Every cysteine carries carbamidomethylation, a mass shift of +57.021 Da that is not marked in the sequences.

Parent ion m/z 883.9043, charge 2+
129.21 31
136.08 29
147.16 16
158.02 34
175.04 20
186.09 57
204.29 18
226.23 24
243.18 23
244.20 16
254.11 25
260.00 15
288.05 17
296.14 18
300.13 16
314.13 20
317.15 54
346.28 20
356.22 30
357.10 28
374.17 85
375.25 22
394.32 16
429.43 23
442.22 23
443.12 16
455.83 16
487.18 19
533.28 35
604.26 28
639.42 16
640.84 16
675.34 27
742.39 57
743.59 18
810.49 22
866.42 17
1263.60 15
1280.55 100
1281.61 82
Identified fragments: {"y1": 147.16, "y5": 533.28, "y6": 604.26, "y7": 675.34, "y12": 1280.55, "y12^2+": 640.84, "b2": 186.09, "b3": 317.15, "b4": 374.17, "b5": 487.18, "y1-H2O": 129.21, "y3-H2O": 314.13, "y12-NH3": 1263.60, "b3-NH3": 300.13, "b4-H2O": 356.22, "a2": 158.02, "imm(Y)": 136.08, "b4 M+1": 375.25, "y12 M+1": 1281.61}
Match: NAMGIPSEEYAASNNAK
Confidence in the match: 99%
Modifications: none; Chemical formula: C73H115N21O28S; Share of listed intensity explained: 62%; Residues whose order the peaks leave open: N1-A2, P6-Y10, S13-A16

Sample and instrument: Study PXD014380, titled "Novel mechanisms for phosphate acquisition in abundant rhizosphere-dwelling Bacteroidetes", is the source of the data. Sample source (organism): Flavobacterium sp. 316. Sample conditions: strain: DSM2064 (UW101); treatment: phosphate replete; dose: 1.4 mM KH2PO4; medium: Minimal A medium with glucose. Digested with trypsin. Mass spectrometer used: Orbitrap Fusion ETD. MS2 resolution: low (0.5 m/z tolerance).